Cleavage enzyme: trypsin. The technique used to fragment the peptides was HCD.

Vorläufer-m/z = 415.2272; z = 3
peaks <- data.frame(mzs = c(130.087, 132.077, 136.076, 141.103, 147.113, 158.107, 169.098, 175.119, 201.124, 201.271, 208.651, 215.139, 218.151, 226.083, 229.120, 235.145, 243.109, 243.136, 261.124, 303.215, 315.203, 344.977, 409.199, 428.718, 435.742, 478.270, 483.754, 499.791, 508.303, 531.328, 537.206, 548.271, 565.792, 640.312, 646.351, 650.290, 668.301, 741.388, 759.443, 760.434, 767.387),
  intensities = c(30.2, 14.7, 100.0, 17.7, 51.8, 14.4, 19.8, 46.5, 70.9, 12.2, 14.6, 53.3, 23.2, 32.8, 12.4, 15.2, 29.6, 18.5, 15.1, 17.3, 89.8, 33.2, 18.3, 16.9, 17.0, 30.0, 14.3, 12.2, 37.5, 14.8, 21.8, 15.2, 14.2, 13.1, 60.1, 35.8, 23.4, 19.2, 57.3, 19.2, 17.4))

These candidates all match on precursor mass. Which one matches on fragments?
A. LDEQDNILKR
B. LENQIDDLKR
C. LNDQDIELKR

Option: B; peptide: LENQIDDLKR.

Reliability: high
Matched peaks: 175.12 is y1+, 208.65 is y3++, 215.14 is a2+, 243.14 is b2+, 303.22 is y2+, 435.74 is y7-NH3++, 531.33 is y4+, 565.79 is y9++, 646.35 is y5+, 759.44 is y6+